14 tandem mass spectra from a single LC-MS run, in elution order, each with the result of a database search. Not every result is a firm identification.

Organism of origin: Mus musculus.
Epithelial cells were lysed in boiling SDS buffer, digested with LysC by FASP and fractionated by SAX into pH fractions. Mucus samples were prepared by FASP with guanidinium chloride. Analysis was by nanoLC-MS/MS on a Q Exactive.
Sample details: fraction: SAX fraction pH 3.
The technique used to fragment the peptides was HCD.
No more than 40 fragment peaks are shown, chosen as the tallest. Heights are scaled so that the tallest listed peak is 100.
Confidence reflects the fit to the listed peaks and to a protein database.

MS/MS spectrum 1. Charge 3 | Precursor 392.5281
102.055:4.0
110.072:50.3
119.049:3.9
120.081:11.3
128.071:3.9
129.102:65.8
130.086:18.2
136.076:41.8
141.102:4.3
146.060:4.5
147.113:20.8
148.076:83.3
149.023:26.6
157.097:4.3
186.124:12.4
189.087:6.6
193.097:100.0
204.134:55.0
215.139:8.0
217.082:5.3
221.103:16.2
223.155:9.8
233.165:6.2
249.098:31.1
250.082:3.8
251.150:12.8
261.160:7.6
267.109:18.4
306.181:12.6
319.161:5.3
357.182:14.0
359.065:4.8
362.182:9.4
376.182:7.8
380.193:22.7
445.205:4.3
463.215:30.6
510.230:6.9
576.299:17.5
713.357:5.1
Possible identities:
1) [Carbamidomethyl]-YLEHLSGDGK: more likely than not
Ions assigned: {"imm. E": 102.055, "imm. H": 110.072, "y1-H2O": 129.102, "y1-NH3": 130.086, "imm. Y": 136.076, "y1": 147.113, "y2-H2O": 186.124, "a1": 193.097, "y2": 204.134, "int(HL-CO)": 223.155, "int(EH-H2O)": 249.098, "int(HL)": 251.150, "int(EH)": 267.109, "a2": 306.181, "y3": 319.161, "b5++": 357.182, "int(LEH-H2O)": 362.182, "y4": 376.182, "int(LEH)": 380.193, "b3-H2O": 445.205, "b3": 463.215, "y6": 576.299, "b5": 713.357}

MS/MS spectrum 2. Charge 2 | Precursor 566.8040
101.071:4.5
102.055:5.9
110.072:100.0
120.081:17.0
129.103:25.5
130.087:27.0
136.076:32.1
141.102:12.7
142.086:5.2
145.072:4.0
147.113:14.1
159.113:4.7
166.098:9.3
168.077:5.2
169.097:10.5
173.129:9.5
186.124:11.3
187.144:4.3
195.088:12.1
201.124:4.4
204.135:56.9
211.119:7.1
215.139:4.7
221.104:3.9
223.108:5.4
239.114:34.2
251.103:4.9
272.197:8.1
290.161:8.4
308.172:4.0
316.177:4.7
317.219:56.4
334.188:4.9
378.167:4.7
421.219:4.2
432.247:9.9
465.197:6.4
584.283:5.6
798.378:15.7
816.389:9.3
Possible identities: unidentified

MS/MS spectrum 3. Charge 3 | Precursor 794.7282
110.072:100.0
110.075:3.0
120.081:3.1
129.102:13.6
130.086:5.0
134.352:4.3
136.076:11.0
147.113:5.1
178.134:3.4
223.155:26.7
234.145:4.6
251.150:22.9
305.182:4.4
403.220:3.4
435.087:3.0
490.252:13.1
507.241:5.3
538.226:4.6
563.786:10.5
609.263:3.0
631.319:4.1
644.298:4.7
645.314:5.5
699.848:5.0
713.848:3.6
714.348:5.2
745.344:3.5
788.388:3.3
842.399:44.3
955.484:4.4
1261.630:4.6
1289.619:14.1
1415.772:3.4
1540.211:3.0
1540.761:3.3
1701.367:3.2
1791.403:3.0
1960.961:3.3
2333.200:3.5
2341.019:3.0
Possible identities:
1) HIVERNTEFYHIPTHSDASK isolated at M+1: almost certain
Ions assigned: {"imm. H": 110.072, "imm. F": 120.081, "y1-H2O": 129.102, "y1-NH3": 130.086, "imm. Y": 136.076, "y1": 147.113, "a2": 223.155, "y2": 234.145, "b2": 251.150, "y3": 305.182, "b8++": 490.252, "y5": 507.241, "int(PTHSD)": 538.226, "b9++": 563.786, "int(PTHSDA)": 609.263, "y6": 644.298, "b10++": 645.314, "b11++": 713.848, "b11++ isotope": 714.348, "y7": 745.344, "precursor-H2O+++": 788.388, "y8": 842.399, "y9": 955.484, "a10": 1261.630, "b10": 1289.619}

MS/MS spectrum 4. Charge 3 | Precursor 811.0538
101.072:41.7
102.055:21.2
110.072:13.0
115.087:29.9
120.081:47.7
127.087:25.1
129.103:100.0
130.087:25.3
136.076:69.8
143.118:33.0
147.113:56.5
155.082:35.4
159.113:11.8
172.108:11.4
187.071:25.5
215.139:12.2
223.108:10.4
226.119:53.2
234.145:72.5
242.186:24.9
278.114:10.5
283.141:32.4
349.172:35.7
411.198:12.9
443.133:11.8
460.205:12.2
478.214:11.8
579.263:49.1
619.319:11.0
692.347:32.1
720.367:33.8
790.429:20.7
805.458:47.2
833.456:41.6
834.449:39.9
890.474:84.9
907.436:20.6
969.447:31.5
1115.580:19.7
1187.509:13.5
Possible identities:
1) VSFRETIGPQQGC[Carbamidomethyl]GGYLTEDSK isolated at M+2: almost certain
Ions assigned: {"imm. Q": 101.072, "imm. E": 102.055, "imm. F": 120.081, "int(GP-CO)": 127.087, "y1-H2O": 129.103, "y1-NH3": 130.087, "imm. Y": 136.076, "y1": 147.113, "int(GP)": 155.082, "a2": 159.113, "int(TI)": 215.139, "int(PQ)": 226.119, "y2": 234.145, "int(GGY)": 278.114, "int(GPQ)": 283.141, "y3": 349.172, "int(GPQQ)": 411.198, "y4-H2O": 460.205, "y4": 478.214, "y5": 579.263, "b5": 619.319, "y6": 692.347, "b6": 720.367, "a7": 805.458, "b7": 833.456, "b8": 890.474, "y9": 969.447, "b10": 1115.580}

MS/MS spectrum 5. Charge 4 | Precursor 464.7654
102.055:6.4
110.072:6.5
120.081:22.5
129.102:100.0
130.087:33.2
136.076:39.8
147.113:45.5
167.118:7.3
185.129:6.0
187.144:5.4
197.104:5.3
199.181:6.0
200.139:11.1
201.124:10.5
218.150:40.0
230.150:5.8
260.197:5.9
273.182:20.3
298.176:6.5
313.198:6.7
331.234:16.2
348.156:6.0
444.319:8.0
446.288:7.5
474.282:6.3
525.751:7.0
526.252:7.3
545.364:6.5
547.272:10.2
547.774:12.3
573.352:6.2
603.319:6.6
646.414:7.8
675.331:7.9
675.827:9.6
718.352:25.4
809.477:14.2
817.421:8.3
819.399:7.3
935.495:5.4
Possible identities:
1) VGRLFEDTKYTTLIAK isolated at M+1: almost certain
Ions assigned: {"imm. E": 102.055, "imm. F": 120.081, "a2": 129.102, "y1-NH3": 130.087, "imm. Y": 136.076, "y1": 147.113, "int(IA)": 185.129, "y2-H2O": 200.139, "y2-NH3": 201.124, "y2": 218.150, "int(TK)": 230.150, "b3": 313.198, "y3": 331.234, "y4": 444.319, "int(GRLF)": 474.282, "y5": 545.364, "b5": 573.352, "y6": 646.414, "y7": 809.477, "b7": 817.421}

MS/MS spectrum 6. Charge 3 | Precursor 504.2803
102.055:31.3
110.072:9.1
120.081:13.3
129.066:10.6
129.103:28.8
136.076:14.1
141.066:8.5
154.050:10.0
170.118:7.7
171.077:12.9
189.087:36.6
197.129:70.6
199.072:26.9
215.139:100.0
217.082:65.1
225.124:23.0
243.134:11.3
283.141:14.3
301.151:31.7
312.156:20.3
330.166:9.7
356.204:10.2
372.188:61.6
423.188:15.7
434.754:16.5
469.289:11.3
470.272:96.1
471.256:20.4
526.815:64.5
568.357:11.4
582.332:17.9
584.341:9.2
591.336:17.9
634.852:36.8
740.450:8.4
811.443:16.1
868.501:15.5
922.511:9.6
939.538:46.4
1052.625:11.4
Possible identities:
1) ELSEIAQRIVAN[Ammonia-loss]GK: more likely than not
Ions assigned: {"a1": 102.055, "y1-H2O": 129.103, "int(SE-CO)": 189.087, "int(SE-H2O)": 199.072, "a2": 215.139, "int(SE)": 217.082, "b2-H2O": 225.124, "b2": 243.134, "y3-H2O": 283.141, "y3": 301.151, "b3-H2O": 312.156, "b3": 330.166, "int(AQR)": 356.204, "y4": 372.188, "y8++": 434.754, "int(IAQR)": 469.289, "y9++": 470.272, "y5": 471.256, "y10++": 526.815, "y11-H2O++": 582.332, "y6": 584.341, "y11++": 591.336, "y12++": 634.852, "y8": 868.501, "y9-NH3": 922.511, "y9": 939.538, "y10": 1052.625}

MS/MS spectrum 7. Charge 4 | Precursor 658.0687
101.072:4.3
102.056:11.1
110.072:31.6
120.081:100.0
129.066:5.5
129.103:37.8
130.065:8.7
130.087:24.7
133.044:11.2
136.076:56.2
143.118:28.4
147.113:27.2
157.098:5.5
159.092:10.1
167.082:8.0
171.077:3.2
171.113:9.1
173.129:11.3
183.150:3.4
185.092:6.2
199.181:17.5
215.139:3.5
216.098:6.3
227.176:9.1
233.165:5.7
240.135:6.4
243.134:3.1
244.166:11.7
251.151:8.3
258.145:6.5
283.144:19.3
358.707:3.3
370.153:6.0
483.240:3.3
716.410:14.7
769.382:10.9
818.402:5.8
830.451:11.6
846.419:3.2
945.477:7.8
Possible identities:
1) FYTMHLTTLC[Carbamidomethyl]NTSLDNPTQRSK isolated at M+1: about even
Ions assigned: {"imm. Q": 101.072, "imm. H": 110.072, "imm. F": 120.081, "y1-H2O": 129.103, "y1-NH3": 130.087, "imm. C(cam)": 133.044, "imm. Y": 136.076, "y1": 147.113, "int(LT)": 215.139, "int(NT)": 216.098, "int(HL)": 251.151, "a2": 283.144, "y6++": 358.707, "int(TMH)": 370.153, "int(TMHL)": 483.240, "y6": 716.410, "y7": 830.451, "y8": 945.477}

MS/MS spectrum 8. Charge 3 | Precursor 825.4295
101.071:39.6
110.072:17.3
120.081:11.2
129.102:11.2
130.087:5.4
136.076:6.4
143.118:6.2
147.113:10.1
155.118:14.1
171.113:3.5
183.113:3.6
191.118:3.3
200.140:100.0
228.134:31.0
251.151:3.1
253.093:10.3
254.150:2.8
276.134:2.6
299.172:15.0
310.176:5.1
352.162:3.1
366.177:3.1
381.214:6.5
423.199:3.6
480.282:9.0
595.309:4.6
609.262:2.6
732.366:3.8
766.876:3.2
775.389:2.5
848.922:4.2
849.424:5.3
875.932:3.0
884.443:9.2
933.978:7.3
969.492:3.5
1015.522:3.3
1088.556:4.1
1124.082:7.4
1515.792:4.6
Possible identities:
1) [Carbamidomethyl]-AVAFQNSQTRIIENLHDVAYK: more likely than not
Ions assigned: {"a1": 101.071, "imm. H": 110.072, "imm. F": 120.081, "y1-H2O": 129.102, "y1-NH3": 130.087, "imm. Y": 136.076, "int(VA-CO)": 143.118, "y1": 147.113, "int(VA)": 171.113, "a2": 200.140, "b2": 228.134, "int(LH)": 251.151, "int(HD)": 253.093, "int(FQ)": 276.134, "b3": 299.172, "y2": 310.176, "int(HDV)": 352.162, "int(LHD)": 366.177, "y3": 381.214, "int(HDVA)": 423.199, "y4": 480.282, "y5": 595.309, "y6": 732.366, "y19++": 1124.082, "b13": 1515.792}

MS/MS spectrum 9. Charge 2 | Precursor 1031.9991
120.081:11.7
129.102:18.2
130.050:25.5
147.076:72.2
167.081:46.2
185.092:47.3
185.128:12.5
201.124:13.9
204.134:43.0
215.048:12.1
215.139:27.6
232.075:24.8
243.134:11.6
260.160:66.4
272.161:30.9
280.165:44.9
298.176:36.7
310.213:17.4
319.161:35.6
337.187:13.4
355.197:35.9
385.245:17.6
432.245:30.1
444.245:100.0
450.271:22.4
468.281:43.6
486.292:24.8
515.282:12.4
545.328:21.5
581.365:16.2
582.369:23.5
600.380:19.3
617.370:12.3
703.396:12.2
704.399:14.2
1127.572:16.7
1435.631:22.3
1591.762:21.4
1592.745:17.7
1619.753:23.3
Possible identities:
1) AC[Carbamidomethyl]ESFLLDNRNDLAPSLQ: highly likely
Ions assigned: {"imm. F": 120.081, "y1-NH3": 130.050, "y1": 147.076, "b2": 232.075, "y2-NH3": 243.134, "y2": 260.160, "int(PSL-H2O)": 280.165, "int(PSL)": 298.176, "y4": 444.245, "y5": 515.282, "y10": 1127.572, "b12": 1435.631, "a14": 1591.762, "b14": 1619.753}

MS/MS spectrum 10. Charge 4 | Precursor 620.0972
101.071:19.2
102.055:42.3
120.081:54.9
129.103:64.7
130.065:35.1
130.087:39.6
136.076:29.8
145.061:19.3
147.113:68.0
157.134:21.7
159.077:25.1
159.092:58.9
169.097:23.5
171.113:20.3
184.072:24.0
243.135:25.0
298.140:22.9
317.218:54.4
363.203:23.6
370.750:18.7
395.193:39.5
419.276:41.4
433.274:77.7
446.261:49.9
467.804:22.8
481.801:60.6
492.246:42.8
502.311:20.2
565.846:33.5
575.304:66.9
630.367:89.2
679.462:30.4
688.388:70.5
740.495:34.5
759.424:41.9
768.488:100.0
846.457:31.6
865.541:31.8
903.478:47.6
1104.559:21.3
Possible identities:
1) KLRIAWPPPAELGGSGSALEEGIK isolated at M+1: almost certain
Ions assigned: {"imm. E": 102.055, "y1-H2O": 129.103, "y1-NH3": 130.087, "int(GS)": 145.061, "y1": 147.113, "int(SA)": 159.077, "imm. W": 159.092, "int(PA)": 169.097, "int(LG)": 171.113, "int(EL)": 243.135, "int(PAE)": 298.140, "y3": 317.218, "int(PPPA)": 363.203, "int(PPAE)": 395.193, "b7++": 433.274, "y4": 446.261, "b8++": 481.801, "int(PPPAE)": 492.246, "b10++": 565.846, "y5": 575.304, "b11++": 630.367, "y6": 688.388, "a6": 740.495, "y7": 759.424, "b6": 768.488, "y8": 846.457, "b7": 865.541, "y9": 903.478, "y12": 1104.559}

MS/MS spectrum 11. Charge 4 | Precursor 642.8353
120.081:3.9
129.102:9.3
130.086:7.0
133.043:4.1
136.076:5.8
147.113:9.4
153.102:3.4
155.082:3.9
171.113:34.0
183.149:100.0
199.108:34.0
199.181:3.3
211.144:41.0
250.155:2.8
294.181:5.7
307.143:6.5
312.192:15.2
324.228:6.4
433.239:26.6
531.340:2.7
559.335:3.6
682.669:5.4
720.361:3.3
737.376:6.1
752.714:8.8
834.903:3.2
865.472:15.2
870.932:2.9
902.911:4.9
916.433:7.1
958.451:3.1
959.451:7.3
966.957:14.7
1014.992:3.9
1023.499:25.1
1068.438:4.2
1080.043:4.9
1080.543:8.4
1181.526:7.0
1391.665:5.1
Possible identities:
1) TPIPILTYQGRSMEDARAFLC[Carbamidomethyl]K isolated at M+1: highly likely
Ions assigned: {"imm. F": 120.081, "y1-H2O": 129.102, "y1-NH3": 130.086, "imm. C(cam)": 133.043, "imm. Y": 136.076, "y1": 147.113, "a2": 171.113, "int(PI-CO)": 183.149, "b2": 199.108, "int(PI)": 211.144, "b3-H2O": 294.181, "y2": 307.143, "b3": 312.192, "int(IPI)": 324.228, "y7++": 433.239, "y17+++": 682.669, "y18+++": 720.361, "y19+++": 752.714, "y14++": 834.903, "y7": 865.472, "y15++": 916.433, "y16-NH3++": 958.451, "y16++": 966.957, "y17-NH3++": 1014.992, "y17++": 1023.499, "y18++": 1080.043, "y18++ isotope": 1080.543}

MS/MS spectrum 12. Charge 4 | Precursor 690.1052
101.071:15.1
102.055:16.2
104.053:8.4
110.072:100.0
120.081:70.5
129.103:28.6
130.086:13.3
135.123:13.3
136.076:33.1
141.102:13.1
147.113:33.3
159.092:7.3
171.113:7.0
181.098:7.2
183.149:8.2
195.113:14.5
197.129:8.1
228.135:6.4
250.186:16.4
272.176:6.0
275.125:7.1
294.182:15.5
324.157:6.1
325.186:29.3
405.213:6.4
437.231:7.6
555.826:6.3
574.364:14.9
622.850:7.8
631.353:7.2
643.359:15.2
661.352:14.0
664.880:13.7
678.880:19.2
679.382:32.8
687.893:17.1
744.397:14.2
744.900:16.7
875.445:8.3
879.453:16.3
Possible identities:
1) KRPQRATSNVFAMFDQSQIQEFK isolated at M+1: highly likely
Ions assigned: {"imm. Q": 101.071, "imm. E": 102.055, "imm. M": 104.053, "imm. F": 120.081, "y1-H2O": 129.103, "y1-NH3": 130.086, "y1": 147.113, "y2": 294.182, "y3-H2O": 405.213, "b11++": 643.359, "b12++": 678.880, "b12++ isotope": 679.382, "b13++": 744.397, "b13++ isotope": 744.900, "b15++": 875.445, "y7": 879.453}

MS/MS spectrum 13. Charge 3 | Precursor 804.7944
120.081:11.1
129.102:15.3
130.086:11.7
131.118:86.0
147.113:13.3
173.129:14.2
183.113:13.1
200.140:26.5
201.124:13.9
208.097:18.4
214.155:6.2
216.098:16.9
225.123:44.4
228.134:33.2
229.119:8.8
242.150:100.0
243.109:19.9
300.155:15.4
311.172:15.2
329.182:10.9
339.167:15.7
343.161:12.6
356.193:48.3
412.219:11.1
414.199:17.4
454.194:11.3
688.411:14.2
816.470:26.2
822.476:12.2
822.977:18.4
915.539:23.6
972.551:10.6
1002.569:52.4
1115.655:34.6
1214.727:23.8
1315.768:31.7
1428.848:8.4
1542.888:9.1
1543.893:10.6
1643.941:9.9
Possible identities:
1) LQNLDALTNLTVLSVQSNRLAK isolated at M+1: almost certain
Ions assigned: {"y1-H2O": 129.102, "y1-NH3": 130.086, "y1": 147.113, "y2-H2O": 200.140, "y2-NH3": 201.124, "a2": 214.155, "int(TN)": 216.098, "b2-NH3": 225.123, "int(NL)": 228.134, "int(LD)": 229.119, "b2": 242.150, "int(QN)": 243.109, "int(LDA)": 300.155, "int(LTN-H2O)": 311.172, "int(LTN)": 329.182, "b3-NH3": 339.167, "int(NLD)": 343.161, "b3": 356.193, "int(NLDA)": 414.199, "y6": 688.411, "y7": 816.470, "y15++": 822.476, "y15++ isotope": 822.977, "y8": 915.539, "y9": 1002.569, "y10": 1115.655, "y11": 1214.727, "y12": 1315.768, "y13": 1428.848, "y14": 1542.888, "y14 isotope": 1543.893, "y15": 1643.941}

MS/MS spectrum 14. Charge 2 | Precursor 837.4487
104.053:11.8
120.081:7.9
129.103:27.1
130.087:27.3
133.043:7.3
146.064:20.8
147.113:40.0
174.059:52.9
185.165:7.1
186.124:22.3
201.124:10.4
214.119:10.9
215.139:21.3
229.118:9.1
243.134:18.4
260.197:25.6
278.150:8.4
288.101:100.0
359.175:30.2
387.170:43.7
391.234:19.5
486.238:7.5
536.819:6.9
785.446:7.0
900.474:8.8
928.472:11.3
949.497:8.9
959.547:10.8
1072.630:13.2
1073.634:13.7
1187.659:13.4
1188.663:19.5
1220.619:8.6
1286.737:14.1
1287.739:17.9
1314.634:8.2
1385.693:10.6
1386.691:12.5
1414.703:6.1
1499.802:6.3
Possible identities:
1) [Carbamyl]-MNVVDLGRVGAC[Carbamidomethyl]VLK: highly likely
Ions assigned: {"imm. M": 104.053, "y1-H2O": 129.103, "y1-NH3": 130.087, "imm. C(cam)": 133.043, "y1": 147.113, "y2": 260.197, "y10++": 536.819, "a8": 900.474, "b8": 928.472, "y9": 959.547, "y10": 1072.630, "y10 isotope": 1073.634, "y11": 1187.659, "y11 isotope": 1188.663, "y12": 1286.737, "y12 isotope": 1287.739, "b13": 1414.703}